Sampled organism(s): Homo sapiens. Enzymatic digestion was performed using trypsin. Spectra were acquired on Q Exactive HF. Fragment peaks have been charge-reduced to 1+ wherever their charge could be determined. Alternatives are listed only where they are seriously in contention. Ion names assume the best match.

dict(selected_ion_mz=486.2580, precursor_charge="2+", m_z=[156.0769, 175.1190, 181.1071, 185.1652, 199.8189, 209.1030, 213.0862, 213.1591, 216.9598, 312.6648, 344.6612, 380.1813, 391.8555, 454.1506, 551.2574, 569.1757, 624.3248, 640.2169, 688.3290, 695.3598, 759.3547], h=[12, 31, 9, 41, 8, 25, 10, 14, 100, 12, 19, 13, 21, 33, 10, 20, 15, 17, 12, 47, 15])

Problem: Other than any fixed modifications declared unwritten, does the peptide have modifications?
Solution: Yes, the peptide is modified: oxidation on M7.

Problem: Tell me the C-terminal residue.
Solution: Arginine (R)

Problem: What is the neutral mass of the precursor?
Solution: First m/z − 1.00728, then × 2: 970.501 Da.

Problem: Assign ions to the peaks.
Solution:
ion	m/z
y1 +R	175.1190
y4 +TQM(ox)	551.2574
y5 +H	688.3290
y5++	344.6612
y6 +A	759.3547
y6++	380.1813
b2 +VI	213.1591
y5-CH4SO++	312.6648
y6-CH4SO	695.3598
a2	185.1652

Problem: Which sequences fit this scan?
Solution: VIAHTQM(ox)R 99%

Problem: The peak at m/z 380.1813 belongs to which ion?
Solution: That's y6++ at m/z 380.1813, in other words the last 6 residues (AHTQMR), charge 2+.

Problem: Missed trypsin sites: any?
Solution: The peptide contains none.